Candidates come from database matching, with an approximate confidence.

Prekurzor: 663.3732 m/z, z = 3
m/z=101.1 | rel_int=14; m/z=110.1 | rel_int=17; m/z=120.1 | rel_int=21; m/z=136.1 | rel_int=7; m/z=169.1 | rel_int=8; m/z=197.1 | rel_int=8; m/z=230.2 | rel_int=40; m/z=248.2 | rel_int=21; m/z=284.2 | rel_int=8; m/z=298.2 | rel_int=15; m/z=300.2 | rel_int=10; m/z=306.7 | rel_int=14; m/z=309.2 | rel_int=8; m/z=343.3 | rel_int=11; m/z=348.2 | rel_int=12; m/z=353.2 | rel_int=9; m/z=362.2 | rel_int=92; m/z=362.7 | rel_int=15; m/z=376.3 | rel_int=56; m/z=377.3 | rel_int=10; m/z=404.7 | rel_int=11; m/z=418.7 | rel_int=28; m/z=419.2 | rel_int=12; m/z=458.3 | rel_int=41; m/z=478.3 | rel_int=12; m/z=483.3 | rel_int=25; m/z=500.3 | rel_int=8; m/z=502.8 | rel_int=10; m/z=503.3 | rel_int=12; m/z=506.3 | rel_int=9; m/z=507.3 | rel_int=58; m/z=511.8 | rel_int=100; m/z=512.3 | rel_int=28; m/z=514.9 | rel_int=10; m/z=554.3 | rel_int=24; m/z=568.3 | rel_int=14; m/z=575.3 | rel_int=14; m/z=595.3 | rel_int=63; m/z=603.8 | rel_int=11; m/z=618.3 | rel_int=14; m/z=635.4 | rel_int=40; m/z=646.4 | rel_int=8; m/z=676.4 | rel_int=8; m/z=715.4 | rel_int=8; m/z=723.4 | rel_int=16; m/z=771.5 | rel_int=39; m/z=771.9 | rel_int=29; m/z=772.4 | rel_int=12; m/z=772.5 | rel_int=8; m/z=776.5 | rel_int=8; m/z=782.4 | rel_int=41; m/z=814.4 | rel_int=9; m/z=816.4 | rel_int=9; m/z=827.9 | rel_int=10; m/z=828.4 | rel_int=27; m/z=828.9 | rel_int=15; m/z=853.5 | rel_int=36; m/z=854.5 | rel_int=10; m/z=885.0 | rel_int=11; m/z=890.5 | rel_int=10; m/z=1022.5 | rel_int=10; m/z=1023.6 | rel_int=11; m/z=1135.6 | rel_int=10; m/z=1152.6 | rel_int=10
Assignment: (+229.16)-LNHQLEGLAFQMK(+229.16) with an M+1 precursor (90%) or (+229.16)-QFWFQGNRYRK(+229.16) (5%)
Another sequence also explains some of the peaks.
Modifications: a TMT 6/10/11-plex tag on the N-terminus and a TMT 6/10/11-plex tag on K13
Chemical formula: C84[13C]8H149N21[15N]2O23S
Matched intensity: 46%
Backbone bonds with an ion: 11 of 12
Residues the ladder does not order: N2-H3
Annotation for the first candidate:
mz,ion
376.3,y1
507.3,y2
635.4,y3
782.4,y4
853.5,y5
1023.6,y7
512.3,y7 2+
1152.6,y8
343.3,b1
298.2,b3 2+
362.2,b4 2+
511.8,b7 2+
603.8,b9 2+
618.3,y3-NH3
309.2,y3-H2O 2+
1135.6,y8-NH3
110.1,H immonium
120.1,F immonium
377.3,y1 iso1
854.5,y5 iso1

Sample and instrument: The sample material stems from Felis catus. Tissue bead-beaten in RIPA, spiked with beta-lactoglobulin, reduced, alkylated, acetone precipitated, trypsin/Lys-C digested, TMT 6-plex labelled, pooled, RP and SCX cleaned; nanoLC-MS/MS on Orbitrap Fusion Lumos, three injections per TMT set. Recorded for this sample: material: kidney cortex. Enzyme used for proteolysis: trypsin. Source instrument: Orbitrap Fusion Lumos. Fragment m/z values are accurate only to about 0.5.